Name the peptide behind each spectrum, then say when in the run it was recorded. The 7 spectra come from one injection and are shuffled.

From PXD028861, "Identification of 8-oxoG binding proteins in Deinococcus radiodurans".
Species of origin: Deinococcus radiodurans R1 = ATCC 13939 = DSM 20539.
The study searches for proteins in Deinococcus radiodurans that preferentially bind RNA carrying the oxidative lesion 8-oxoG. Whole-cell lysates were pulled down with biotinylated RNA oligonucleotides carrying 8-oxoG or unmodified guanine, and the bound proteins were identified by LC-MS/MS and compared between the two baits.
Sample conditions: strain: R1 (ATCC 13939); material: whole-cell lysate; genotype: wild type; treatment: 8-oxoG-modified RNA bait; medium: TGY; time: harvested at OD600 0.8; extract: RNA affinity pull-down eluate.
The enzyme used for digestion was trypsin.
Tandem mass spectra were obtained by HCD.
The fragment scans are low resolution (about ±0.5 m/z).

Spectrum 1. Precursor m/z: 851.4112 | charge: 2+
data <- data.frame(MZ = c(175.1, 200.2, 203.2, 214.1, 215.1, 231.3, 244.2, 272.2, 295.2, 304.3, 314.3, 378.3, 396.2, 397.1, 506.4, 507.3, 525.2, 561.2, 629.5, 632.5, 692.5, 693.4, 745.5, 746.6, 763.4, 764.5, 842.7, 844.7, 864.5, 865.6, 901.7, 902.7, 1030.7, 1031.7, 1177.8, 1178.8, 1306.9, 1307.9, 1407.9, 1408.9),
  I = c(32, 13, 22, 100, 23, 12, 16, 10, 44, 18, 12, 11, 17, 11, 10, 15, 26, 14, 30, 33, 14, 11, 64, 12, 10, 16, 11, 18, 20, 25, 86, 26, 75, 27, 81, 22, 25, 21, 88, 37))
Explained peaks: 175.1: y1; 295.2: b2; 304.3: y2; 378.3: b3-H2O; 396.2: b3; 507.3: b4-H2O; 525.2: b4; 632.5: y5; 745.5: y6; 746.6: y6 isotope; 842.7: precursor-H2O++; 844.7: y7; 901.7: y8; 902.7: y8 isotope; 1030.7: y9; 1031.7: y9 isotope; 1177.8: y10; 1178.8: y10 isotope; 1306.9: y11; 1307.9: y11 isotope; 1407.9: y12; 1408.9: y12 isotope
Sequences that fit:
* FM[Oxidation]TEFEGVITNLER | almost certain, 99%
Retention time: 97.5 min

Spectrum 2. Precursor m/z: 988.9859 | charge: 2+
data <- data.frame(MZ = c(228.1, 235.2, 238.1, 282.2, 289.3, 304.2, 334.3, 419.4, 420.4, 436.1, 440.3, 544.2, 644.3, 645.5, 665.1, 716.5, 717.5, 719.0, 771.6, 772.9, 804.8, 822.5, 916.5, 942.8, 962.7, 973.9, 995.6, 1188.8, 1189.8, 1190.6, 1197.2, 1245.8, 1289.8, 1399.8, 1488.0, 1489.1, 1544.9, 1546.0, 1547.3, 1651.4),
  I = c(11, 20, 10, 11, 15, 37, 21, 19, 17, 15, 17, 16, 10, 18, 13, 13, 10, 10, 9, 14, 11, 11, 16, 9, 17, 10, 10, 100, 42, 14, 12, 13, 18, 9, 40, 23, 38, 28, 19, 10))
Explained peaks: 304.2: y2; 334.3: b3; 419.4: y3; 645.5: y5; 716.5: y6; 771.6: b8-H2O; 772.9: y14++; 822.5: y15++; 962.7: y8; 1188.8: y10; 1189.8: y10 isotope; 1289.8: y11; 1488.0: y13; 1489.1: y13 isotope; 1544.9: y14; 1546.0: y14 isotope
Sequences that fit:
* VAYVGPTTPEMDALIDER | almost certain, 99%
Retention time: 91.9 min

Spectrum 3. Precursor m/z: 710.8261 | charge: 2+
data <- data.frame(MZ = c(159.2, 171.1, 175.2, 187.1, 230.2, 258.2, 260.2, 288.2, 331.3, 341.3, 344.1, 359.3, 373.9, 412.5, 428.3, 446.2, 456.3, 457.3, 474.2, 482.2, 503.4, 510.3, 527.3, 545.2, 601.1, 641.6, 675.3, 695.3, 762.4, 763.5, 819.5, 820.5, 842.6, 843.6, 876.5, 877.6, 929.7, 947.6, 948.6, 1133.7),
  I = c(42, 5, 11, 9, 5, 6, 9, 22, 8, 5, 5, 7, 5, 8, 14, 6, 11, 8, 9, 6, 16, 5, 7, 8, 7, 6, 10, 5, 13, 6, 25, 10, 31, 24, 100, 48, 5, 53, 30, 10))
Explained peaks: 175.2: y1; 187.1: b2; 260.2: a3; 288.2: b3; 331.3: y3; 446.2: a4; 456.3: b4-H2O; 474.2: b4; 503.4: y5; 527.3: b5-H2O; 545.2: b5; 675.3: y7 or y14++; 762.4: y8; 763.5: y8 isotope; 819.5: y9; 820.5: y9 isotope; 876.5: y10; 877.6: y10 isotope; 947.6: y11; 948.6: y11 isotope; 1133.7: y12
Sequences that fit:
* ADTWAGGSGDATGVR | almost certain, 99%
Retention time: 42.6 min

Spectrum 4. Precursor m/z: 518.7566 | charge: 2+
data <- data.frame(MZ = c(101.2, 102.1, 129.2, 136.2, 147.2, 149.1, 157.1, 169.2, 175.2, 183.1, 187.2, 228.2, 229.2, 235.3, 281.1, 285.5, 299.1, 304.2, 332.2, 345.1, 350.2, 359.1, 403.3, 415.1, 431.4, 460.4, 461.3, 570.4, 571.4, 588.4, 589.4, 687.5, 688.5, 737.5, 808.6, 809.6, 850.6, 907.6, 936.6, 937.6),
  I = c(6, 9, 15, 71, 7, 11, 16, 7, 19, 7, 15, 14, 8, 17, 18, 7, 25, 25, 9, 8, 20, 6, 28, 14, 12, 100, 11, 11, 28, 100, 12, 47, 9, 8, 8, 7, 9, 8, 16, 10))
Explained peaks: 102.1: a1; 136.2: immonium Y; 157.1: y1-H2O; 169.2: b2-H2O; 175.2: y1; 187.2: b2; 304.2: y2; 332.2: b3-H2O; 350.2: b3; 403.3: y3; 431.4: b4-H2O; 460.4: y4; 461.3: y4 isotope; 570.4: y5-H2O; 571.4: y5-NH3; 588.4: y5; 589.4: y5 isotope; 687.5: y6; 688.5: y6 isotope; 850.6: y7; 907.6: y8
Sequences that fit:
* EGYVQGVER | almost certain, 99%
Retention time: 32.4 min

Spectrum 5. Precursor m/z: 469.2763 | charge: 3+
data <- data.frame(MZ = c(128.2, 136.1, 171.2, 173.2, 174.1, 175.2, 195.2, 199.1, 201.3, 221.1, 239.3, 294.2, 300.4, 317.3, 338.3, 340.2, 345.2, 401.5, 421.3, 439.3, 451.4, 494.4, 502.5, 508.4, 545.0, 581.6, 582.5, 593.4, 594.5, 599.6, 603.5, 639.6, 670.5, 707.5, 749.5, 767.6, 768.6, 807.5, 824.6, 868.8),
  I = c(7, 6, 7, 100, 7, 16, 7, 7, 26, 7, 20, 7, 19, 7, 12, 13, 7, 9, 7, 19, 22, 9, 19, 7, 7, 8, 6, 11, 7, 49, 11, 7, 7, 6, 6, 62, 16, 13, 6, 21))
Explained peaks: 173.2: a2; 175.2: y1; 201.3: b2; 300.4: b3; 401.5: y3 or b4; 494.4: b10-H2O++ or y9-H2O++; 502.5: y4; 545.0: y10-H2O++; 581.6: y5-H2O; 599.6: y5; 603.5: y11++; 639.6: b6; 670.5: y6; 767.6: y7; 768.6: y7 isotope; 807.5: b8; 868.8: y8
Sequences that fit:
* SLVTHTPAPTLLR | almost certain, 99%
Retention time: 56.1 min

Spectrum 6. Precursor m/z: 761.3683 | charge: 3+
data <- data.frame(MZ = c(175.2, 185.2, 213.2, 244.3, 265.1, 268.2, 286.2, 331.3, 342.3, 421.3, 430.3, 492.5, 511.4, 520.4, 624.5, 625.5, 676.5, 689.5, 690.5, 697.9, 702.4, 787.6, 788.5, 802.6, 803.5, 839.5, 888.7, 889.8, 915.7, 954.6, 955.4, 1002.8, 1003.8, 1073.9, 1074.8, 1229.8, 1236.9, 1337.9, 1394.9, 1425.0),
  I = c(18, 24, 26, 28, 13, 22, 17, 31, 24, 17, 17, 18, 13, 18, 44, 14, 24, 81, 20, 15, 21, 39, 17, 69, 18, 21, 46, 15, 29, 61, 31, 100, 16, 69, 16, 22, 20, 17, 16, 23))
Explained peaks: 244.3: y2; 331.3: y3; 430.3: y4; 511.4: b5; 624.5: b6; 625.5: b6 isotope; 676.5: y6; 697.9: y12++; 787.6: b7; 788.5: b7 isotope; 839.5: y7; 888.7: b8; 889.8: b8 isotope; 954.6: y8; 955.4: y8 isotope; 1229.8: b11
Sequences that fit:
* KGDPLLYTPDEVDYMDVSPK | almost certain, 99%
Retention time: 85.4 min

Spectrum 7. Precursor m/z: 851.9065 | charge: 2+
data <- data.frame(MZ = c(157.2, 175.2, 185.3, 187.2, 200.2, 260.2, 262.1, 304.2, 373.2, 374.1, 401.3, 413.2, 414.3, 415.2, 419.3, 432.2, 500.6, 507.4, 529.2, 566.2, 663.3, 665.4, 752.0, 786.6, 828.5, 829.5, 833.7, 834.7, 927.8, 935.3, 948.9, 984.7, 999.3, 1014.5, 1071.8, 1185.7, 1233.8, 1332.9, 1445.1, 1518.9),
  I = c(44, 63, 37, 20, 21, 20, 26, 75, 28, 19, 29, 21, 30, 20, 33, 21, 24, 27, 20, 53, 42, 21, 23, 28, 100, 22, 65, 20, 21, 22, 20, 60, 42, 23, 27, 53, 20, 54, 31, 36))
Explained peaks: 157.2: a2; 175.2: y1; 185.3: b2; 304.2: y2; 401.3: y3-H2O; 419.3: y3; 500.6: b5-H2O; 566.2: y4; 665.4: y5; 828.5: y6; 829.5: y6 isotope; 927.8: y7; 984.7: y8; 1071.8: y9; 1185.7: y10; 1332.9: y11; 1518.9: y13
Sequences that fit:
* AIGEFNSGVYVFDER | almost certain, 99%
Retention time: 87.7 min